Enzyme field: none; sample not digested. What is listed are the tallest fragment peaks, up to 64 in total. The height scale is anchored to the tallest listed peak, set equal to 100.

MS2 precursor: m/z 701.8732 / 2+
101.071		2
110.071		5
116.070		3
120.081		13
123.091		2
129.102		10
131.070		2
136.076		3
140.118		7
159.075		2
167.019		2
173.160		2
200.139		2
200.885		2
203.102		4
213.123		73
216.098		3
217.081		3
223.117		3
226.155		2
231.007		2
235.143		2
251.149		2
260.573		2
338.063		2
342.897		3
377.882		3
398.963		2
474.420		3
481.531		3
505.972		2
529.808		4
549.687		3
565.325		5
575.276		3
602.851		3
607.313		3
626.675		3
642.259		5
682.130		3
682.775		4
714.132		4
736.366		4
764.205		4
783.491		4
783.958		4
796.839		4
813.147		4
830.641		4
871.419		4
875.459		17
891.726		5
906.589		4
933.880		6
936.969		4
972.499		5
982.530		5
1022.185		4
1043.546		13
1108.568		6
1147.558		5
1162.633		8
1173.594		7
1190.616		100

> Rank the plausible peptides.
KEYGANVLPAFPP 99%

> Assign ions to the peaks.
116.07 (y1) | 120.08 (F immonium) | 136.08 (Y immonium) | 213.12 (y2) | 875.46 (b8) | 982.53 (y10) | 1043.55 (b10) | 1173.59 (b11-NH3) | 1190.62 (b11)

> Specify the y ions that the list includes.
y1, y2 and y10.

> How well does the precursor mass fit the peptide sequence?
The deviation from the calculated m/z of 701.8719 is +1.8 ppm.